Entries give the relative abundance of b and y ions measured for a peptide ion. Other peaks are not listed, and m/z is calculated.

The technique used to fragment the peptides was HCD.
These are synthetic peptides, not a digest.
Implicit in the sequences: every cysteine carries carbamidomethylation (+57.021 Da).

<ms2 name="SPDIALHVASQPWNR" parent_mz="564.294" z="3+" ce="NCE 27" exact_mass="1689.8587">
<productMz>572.294 753.894 858.422 639.839 696.381 300.119 787.385 700.353 367.695 185.092 286.651 957.490 175.119 452.748 547.778 734.383 560.293 802.421 417.229 413.203 604.320 904.489 1119.579</productMz>
<abundance>100 90 42 41 41 35 35 34 33 31 20 20 18 15 15 15 12 11 9 8 6 6 5</abundance>
<ion>"y4" "y13^2" "y7" "y11^2" "y12^2" "b3" "y6" "y5" "b7^2" "b2" "y4^2" "y8" "y1" "b9^2" "y9^2" "b7" "b11^2" "y14^2" "b8^2" "b4" "y10^2" "b9" "b11"</ion>
</ms2>

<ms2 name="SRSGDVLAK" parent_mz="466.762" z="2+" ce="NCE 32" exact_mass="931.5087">
<productMz>602.289 715.373 147.113 503.221 218.150 786.410 430.302 689.383 331.234 358.190 244.140 301.648 252.114</productMz>
<abundance>100 87 83 79 65 52 17 10 9 6 3 3 2</abundance>
<ion>"b6" "b7" "y1" "b5" "y2" "b8" "y4" "y7" "y3" "b7^2" "b2" "b6^2" "b5^2"</ion>
</ms2>

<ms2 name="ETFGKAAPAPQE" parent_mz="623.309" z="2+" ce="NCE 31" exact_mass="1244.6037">
<productMz>373.172 148.060 873.446 541.262 705.357 485.753 1015.521 276.119 231.098 868.452 970.499 634.320 802.409</productMz>
<abundance>100 52 33 20 15 12 12 9 7 7 7 6 5</abundance>
<ion>"y3" "y1" "b9" "y5" "b7" "b10^2" "y10" "y2" "b2" "y9" "b10" "b6" "b8"</ion>
</ms2>

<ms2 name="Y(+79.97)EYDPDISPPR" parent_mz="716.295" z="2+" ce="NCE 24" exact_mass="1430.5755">
<productMz>781.420 373.080 456.257 369.224 896.447 1059.510 651.170 976.334 175.119 391.214 1063.366 536.143 569.341 272.172</productMz>
<abundance>100 72 47 40 37 34 22 17 15 12 12 9 7 3</abundance>
<ion>"y7" "b2" "y4" "y3" "y8" "y9" "b4" "b7" "y1" "y7^2" "b8" "b3" "y5" "y2"</ion>
</ms2>

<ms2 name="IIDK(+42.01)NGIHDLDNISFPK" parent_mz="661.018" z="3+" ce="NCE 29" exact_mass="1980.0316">
<productMz>877.939 244.166 934.481 820.420 227.175 869.444 1185.590 735.373 391.234 1048.542 593.299 478.266 705.393 147.113 678.351 933.515 342.202 695.852 1355.695</productMz>
<abundance>100 48 32 24 19 13 11 10 8 8 7 6 6 5 5 4 2 1 1</abundance>
<ion>"y15^2" "y2" "y16^2" "y7" "b2" "b15^2" "y10" "y13^2" "y3" "b9" "y10^2" "y4" "y6" "y1" "y12^2" "b8" "b3" "b12^2" "y12"</ion>
</ms2>

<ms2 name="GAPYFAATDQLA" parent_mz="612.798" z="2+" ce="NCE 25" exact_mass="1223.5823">
<productMz>1022.458 678.325 607.287 203.139 536.250 779.372 389.182 894.399 226.119 547.272 689.346 618.309 331.198 129.066</productMz>
<abundance>100 56 54 47 32 23 21 19 11 11 10 8 6 4</abundance>
<ion>"b10" "b7" "b6" "y2" "b5" "b8" "b4" "b9" "b3" "y5" "y7" "y6" "y3" "b2"</ion>
</ms2>

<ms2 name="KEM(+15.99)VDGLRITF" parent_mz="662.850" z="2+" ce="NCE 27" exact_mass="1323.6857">
<productMz>706.425 821.452 580.311 1196.598 1067.555 920.520 619.276 473.245 529.787 267.134 258.145 536.319 504.249 405.180 166.086 598.803 649.403 534.281 789.381 380.218 945.482 1058.566 676.297</productMz>
<abundance>100 67 55 50 49 46 40 23 20 17 15 15 14 13 11 7 7 5 5 3 3 3 2</abundance>
<ion>"y6" "y7" "b10^2" "y10" "y9" "y8" "b5" "b8^2" "b9^2" "y2" "b2" "y4" "b4" "b3" "y1" "y10^2" "y5" "y9^2" "b7" "y3" "b8" "b9" "b6"</ion>
</ms2>

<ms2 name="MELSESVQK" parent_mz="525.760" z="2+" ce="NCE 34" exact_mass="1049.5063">
<productMz>261.090 790.430 677.346 275.171 461.272 919.473 147.113 590.314 374.240 374.174</productMz>
<abundance>100 70 58 32 25 22 15 15 12 8</abundance>
<ion>"b2" "y7" "y6" "y2" "y4" "y8" "y1" "y5" "y3" "b3"</ion>
</ms2>

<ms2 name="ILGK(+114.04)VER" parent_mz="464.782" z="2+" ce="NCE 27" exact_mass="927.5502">
<productMz>702.389 815.473 408.240 227.175 351.698 403.230 645.368 175.119 304.162 284.197 323.188 526.335</productMz>
<abundance>100 25 24 21 9 8 5 4 4 2 2 2</abundance>
<ion>"y5" "y6" "y6^2" "b2" "y5^2" "y3" "y4" "y1" "y2" "b3" "y4^2" "b4"</ion>
</ms2>

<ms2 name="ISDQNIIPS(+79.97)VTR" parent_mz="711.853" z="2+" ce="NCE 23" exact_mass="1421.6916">
<productMz>639.286 752.370 784.420 671.336 558.252 865.454 979.497 444.209 542.233 655.311 175.119 201.123 276.167 554.282 611.795 1147.539</productMz>
<abundance>100 55 55 49 23 12 11 8 7 7 6 4 4 4 3 3</abundance>
<ion>"y5" "y6" "b7" "b6" "b5" "y7" "y8" "b4" "y4" "y11^2" "y1" "b2" "y2" "y9^2" "y10^2" "b10"</ion>
</ms2>

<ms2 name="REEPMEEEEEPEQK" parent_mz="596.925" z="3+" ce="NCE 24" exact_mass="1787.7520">
<productMz>501.267 643.287 772.329 759.352 901.372 415.194 888.395 630.309 512.246 1017.437 1030.415 386.668 451.190 515.711 251.137 580.232 147.113 275.171 1146.480 1159.457 644.754 1288.500 322.147 256.627 444.701 286.151 404.214 509.222 687.790 380.180 573.743 821.831</productMz>
<abundance>100 81 71 54 50 42 39 38 36 24 23 16 16 15 12 12 10 10 10 9 6 6 5 4 4 3 3 3 3 2 2 2</abundance>
<ion>"y4" "b5" "b6" "y6" "b7" "b3" "y7" "y5" "b4" "y8" "b8" "b6^2" "b7^2" "b8^2" "y4^2" "b9^2" "y1" "y2" "y9" "b9" "b10^2" "b10" "b5^2" "b4^2" "y7^2" "b2" "y3" "y8^2" "y11^2" "y6^2" "y9^2" "b13^2"</ion>
</ms2>

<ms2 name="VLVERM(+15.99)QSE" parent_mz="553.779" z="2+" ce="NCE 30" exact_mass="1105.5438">
<productMz>894.399 213.160 795.330 1007.483 235.092 666.288 447.703 872.466 148.060 312.228 436.737 480.253 504.245 744.407</productMz>
<abundance>100 74 37 16 14 14 13 11 9 5 5 5 4 3</abundance>
<ion>"y7" "b2" "y6" "y8" "y2" "y5" "y7^2" "b7" "y1" "b3" "b7^2" "b8^2" "y8^2" "b6"</ion>
</ms2>